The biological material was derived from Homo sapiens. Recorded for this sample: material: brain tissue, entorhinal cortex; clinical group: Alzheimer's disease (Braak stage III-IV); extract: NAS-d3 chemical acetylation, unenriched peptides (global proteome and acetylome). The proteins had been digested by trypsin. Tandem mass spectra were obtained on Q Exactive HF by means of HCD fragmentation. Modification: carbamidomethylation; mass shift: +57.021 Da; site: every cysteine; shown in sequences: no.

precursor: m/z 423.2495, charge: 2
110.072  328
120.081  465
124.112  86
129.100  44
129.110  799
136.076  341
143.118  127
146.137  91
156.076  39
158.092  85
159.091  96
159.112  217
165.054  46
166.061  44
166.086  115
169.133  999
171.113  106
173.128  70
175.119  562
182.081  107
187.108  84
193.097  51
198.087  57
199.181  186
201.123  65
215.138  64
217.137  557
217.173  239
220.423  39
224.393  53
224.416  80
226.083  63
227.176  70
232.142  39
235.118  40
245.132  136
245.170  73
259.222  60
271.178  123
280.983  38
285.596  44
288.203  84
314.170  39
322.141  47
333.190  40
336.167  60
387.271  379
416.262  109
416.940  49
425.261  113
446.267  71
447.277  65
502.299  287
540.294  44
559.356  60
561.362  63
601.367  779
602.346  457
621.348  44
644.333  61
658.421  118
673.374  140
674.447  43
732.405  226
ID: LMVDVLR, probability 99%
Theoretical neutral mass: 844.4841 Da
Matched intensity: 32%
Cleavages seen: 6 of 6
From protein: Inositol-trisphosphate 3-kinase B (ITPKB, P27987)
Position in protein: 703-709
Organism: Homo sapiens
Identified fragments: y5 = 601.367; y1 = 175.119; a2 = 217.137; y3 = 387.271; y4 = 502.299; y6 = 732.405; b2 = 245.132; y2-NH3 = 271.178; y1-NH3 = 158.092; y2 = 288.203; int VDV = 314.170